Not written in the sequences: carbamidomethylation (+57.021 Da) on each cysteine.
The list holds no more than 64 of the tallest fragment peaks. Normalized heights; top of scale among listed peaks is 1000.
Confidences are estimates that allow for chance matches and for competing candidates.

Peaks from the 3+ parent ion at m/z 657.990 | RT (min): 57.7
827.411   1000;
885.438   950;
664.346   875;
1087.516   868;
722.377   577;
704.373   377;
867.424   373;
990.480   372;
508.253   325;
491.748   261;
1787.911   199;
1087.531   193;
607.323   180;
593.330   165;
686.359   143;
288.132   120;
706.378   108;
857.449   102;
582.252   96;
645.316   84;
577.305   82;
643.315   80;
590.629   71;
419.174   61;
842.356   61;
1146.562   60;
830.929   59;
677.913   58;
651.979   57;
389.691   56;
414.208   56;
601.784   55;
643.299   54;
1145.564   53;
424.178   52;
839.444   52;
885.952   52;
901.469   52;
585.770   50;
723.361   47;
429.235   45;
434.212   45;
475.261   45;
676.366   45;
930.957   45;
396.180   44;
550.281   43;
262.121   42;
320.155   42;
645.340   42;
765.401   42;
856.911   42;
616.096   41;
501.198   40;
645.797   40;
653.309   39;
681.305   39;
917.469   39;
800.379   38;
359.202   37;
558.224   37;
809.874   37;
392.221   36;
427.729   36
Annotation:
mz,ion
508.253,y4
607.323,y5
664.346,y6
827.411,y7
414.208,y7²⁺
990.480,y8
1087.531,y9
722.377,b6
885.438,b7
491.748,b8²⁺
1145.564,b9
681.305,y11-NH3²⁺
856.911,y14-NH3²⁺
475.261,b4-H2O
704.373,b6-H2O
867.424,b7-H2O
434.212,b7-H2O²⁺
645.797,b10-H2O²⁺
857.449,a7
651.979,prec-H2O³⁺
320.155,YGV internal
419.174,GVMM internal
1146.562,b9 iso1
Best match: EILHTQYPYYGVMMVK
Match probability: 90%
Other possibilities: n/a
Formula: C92H138N20O24S2
Bond coverage: 7 of 15
Neutral mass: 1970.948 Da

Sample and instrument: The proteins were cleaved with trypsin.